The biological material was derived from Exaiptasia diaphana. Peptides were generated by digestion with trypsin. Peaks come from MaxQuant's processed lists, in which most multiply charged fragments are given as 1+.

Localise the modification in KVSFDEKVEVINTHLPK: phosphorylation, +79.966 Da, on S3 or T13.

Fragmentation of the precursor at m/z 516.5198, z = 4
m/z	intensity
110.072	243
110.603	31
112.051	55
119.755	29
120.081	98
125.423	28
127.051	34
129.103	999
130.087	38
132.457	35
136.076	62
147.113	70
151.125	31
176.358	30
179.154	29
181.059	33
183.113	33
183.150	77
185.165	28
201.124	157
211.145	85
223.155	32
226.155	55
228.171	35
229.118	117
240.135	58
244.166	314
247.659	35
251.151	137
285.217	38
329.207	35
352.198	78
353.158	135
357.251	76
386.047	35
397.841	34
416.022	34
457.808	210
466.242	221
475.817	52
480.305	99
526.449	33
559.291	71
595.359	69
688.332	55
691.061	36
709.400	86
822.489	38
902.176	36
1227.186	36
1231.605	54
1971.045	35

The position is S3, as in KVS(ph)FDEKVEVINTHLPK. When tested against y5 at 595.359, y6 at 709.400 and y7 at 822.489, the placement at S3 holds and the placement at T13 does not.

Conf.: confident
Peak labels:
- immonium H, 110.072
- immonium F, 120.081
- y1-H2O, 129.103
- y1-NH3, 130.087
- y1, 147.113
- b2-NH3, 211.145
- y2-H2O, 226.155
- b2, 228.171
- y2, 244.166
- y4 2+, 247.659
- internal THL, 352.198
- internal NTH, 353.158
- y3, 357.251
- internal INTH, 466.242
- b5-H3PO4, 559.291
- y5, 595.359
- b6-H3PO4, 688.332
- y6, 709.400
- y7, 822.489